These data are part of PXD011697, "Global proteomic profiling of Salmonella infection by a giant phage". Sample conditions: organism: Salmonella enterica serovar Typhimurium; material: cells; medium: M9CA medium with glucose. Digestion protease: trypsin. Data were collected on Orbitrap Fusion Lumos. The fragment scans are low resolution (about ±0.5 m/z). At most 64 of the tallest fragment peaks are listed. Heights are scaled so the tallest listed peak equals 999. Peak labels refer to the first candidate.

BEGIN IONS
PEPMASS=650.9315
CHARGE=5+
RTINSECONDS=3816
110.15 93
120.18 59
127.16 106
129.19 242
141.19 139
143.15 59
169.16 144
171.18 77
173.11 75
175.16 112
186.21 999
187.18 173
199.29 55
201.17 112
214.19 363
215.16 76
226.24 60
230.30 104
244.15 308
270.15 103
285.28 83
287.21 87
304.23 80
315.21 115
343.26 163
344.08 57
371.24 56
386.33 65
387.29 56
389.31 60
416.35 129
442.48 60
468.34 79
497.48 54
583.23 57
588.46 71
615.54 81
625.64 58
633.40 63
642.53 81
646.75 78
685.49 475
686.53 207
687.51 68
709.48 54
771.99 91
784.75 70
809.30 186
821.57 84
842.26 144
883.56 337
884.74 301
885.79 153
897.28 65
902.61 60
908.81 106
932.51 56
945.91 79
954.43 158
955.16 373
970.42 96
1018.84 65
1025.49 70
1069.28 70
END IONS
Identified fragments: 175.16 = y(1) +R | 416.35 = y(3) +IK | 588.46 = y(5) +GD | 685.49 = y(6) +P | 343.26 = y(6)++ | 883.56 = y(8) +PT | 442.48 = y(8)++ | 954.43 = y(17)++ | 1018.84 = y(18)++ +K | 1069.28 = y(19)++ +T | 908.81 = y(25)+++ | 214.19 = b(2) +NV | 186.21 = a(2) | 285.28 = b(3) or y(2)-H2O | 842.26 = y(14)++ or y(23)+++ | 110.15 = Imm-H | 686.53 = y(6) 13C
Call: NVAGDAAEVSSITKPGAEIHEYQPTPGDIKR
ID confidence: 99%
Modified residues: none; Molecular formula: C140H224N40O49; Matched intensity: 43%; Backbone bonds with an ion: 10 of 30; Stretches of unproven order: N1-V2, A3-A6, A7-I12, P15-Q23, P24-T25, G27-D28, I29-K30